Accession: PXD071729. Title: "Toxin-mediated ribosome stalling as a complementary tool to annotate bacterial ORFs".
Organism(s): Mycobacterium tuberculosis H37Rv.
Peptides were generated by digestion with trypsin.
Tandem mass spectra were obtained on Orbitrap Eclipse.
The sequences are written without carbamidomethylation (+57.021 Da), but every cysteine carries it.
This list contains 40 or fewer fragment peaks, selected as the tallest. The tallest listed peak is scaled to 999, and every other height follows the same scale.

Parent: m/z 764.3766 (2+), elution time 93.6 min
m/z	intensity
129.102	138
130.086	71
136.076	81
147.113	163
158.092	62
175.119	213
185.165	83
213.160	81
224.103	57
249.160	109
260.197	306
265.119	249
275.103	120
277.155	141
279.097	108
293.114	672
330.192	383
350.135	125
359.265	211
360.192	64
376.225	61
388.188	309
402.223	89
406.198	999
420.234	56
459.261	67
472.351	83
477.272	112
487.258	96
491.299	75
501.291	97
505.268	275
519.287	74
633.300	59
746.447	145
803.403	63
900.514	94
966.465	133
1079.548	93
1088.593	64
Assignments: 175.12 [y1], 633.30 [y6], 803.40 [y8], 966.47 [y9], 1079.55 [y10], 279.10 [b2], 350.14 [b3], 158.09 [y1-NH3], 136.08 [immonium Y]
Best match: YDAVIYAVGAQSDR [90%]
Modified residues: none; Calculated mass: 1526.7365 Da; Error: +1.4 ppm; Matched intensity: 14%; Cleavages seen: 7 of 13; Protein: NADPH-ferredoxin reductase FprA (fprA, P9WIQ3); Residues: 97-110; Species: Mycobacterium tuberculosis; Neutral mass: 1526.739 Da; Order not shown by the fragments: Y1-D2, A7-V8, G9-D13